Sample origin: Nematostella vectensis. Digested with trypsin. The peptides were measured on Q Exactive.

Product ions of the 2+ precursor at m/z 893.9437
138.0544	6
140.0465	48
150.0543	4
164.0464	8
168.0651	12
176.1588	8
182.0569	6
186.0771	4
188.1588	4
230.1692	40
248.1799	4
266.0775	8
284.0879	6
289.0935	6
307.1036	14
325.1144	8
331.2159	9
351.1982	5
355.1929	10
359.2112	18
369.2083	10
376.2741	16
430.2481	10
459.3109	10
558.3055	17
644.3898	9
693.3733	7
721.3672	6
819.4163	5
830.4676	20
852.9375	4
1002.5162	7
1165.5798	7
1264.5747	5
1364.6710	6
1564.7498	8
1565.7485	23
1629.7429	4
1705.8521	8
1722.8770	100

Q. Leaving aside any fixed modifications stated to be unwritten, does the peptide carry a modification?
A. Yes. Modification entry: a TMT 6/10/11-plex tag on the N-terminus, oxidation on M10 and a TMT 6/10/11-plex tag on K11.

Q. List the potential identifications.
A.
  (+229.16)-EAQYGDWGQM(+15.99)K(+229.16) | 0.99

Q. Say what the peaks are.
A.
- y1, 376.27
- b1, 359.21
- b2, 430.25
- b3, 558.31
- b4, 721.37
- b9, 1264.57
- y2-CH4SO, 459.31
- y4-CH4SO, 644.39
- y5-CH4SO, 830.47
- y7-CH4SO, 1002.52
- y8-CH4SO, 1165.58
- y10-CH4SO, 1364.67
- a1, 331.22
- a4, 693.37
- cleaved tag, 230.17

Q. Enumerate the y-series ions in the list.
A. y1.

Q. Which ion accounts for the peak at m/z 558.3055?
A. Identity of m/z 558.3055: b3 - the first 3 residues (EAQ), charge 1+.

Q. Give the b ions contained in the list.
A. b1, b2, b3, b4 and b9.

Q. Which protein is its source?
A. A to I editase domain-containing protein (NEMVEDRAFT_v1g118368, A7SHE8), residues 323 to 333.